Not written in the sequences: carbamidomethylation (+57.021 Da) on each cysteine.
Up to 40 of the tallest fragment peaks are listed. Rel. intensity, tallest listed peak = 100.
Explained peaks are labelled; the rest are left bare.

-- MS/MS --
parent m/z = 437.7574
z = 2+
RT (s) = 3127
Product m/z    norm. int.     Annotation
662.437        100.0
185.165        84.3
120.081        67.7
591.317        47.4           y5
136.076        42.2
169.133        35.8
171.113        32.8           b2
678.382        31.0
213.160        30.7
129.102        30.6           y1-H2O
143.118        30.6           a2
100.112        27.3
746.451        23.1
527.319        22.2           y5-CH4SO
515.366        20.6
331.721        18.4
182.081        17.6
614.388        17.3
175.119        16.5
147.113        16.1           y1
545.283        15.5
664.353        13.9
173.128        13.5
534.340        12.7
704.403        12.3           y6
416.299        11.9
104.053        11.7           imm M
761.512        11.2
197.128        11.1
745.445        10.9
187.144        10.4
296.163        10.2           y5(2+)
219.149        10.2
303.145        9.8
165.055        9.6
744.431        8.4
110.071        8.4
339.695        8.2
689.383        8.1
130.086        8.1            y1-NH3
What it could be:
1. AVIPSM(ox)IK [80%]
2. GLLPLSM(ox)K [10%]
Neutral mass: 873.500 Da

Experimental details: The digesting enzyme was trypsin. Note that the data were acquired on Orbitrap Exploris 480 with HCD fragmentation.